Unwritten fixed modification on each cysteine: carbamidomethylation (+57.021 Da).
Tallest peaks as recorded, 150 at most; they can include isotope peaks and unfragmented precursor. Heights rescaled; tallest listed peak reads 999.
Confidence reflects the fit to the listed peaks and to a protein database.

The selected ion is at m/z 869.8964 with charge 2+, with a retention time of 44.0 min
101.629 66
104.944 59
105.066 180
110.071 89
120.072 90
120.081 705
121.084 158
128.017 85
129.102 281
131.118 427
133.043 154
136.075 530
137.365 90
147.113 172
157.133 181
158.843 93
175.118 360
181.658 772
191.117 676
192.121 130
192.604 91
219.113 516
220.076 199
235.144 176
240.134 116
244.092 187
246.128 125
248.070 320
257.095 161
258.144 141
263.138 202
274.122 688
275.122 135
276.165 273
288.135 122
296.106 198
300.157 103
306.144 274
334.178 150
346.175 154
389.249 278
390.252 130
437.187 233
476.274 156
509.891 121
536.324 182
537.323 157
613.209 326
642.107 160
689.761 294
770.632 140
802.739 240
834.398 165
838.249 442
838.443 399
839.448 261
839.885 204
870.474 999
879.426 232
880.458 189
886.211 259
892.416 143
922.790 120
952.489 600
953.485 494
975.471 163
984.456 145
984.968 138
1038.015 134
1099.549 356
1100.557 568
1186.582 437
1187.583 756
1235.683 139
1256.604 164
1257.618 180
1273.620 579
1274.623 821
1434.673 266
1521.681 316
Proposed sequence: AFSCSSFNSNTFLTR [99%]
Modified residues: only the fixed ones | Monoisotopic mass: 1737.7781 Da | Precursor mass error: +0.1 ppm | Bonds covered: 11 of 14 | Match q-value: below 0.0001
Peak identities:
immonium F: 120.081
immonium F iso1: 121.084
immonium C(cam): 133.043
y1: 175.118
a2: 191.117
a2 iso1: 192.121
b2: 219.113
y2: 276.165
b3-18: 288.135
b3: 306.144
y3: 389.249
y3 iso1: 390.252
y4: 536.324
y7: 838.443
y7 iso1: 839.448
y8: 952.489
y8 iso1: 953.485
y9: 1099.549
y10: 1186.582
y11: 1273.620
y11 iso1: 1274.623

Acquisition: Source species: Mus musculus. Conditions of this sample: material: keratinocytes; genotype: Cre-inducible TurboID-MAP3K1 transgenic. Digest: trypsin. Instrument and fragmentation method: Orbitrap Eclipse, HCD.